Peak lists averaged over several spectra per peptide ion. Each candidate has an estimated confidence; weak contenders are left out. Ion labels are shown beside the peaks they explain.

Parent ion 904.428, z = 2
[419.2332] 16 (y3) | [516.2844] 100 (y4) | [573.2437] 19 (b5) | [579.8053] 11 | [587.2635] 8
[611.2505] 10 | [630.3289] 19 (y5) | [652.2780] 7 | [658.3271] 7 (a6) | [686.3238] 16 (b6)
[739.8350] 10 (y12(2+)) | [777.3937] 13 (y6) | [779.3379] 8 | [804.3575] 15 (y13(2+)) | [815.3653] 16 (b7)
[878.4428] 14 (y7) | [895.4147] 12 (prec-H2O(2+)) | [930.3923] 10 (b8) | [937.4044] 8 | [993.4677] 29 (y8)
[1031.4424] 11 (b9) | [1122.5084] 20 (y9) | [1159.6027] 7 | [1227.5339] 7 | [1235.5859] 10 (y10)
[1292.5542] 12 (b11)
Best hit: VTEQDLEDTFNPPFR (confidence 99%)
Modifications: none; Elemental formula: C80H118N20O28; Share of listed intensity explained: 84%; Bonds covered: 10 of 14

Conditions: The sample is from Zea mays. Frag. method: CID.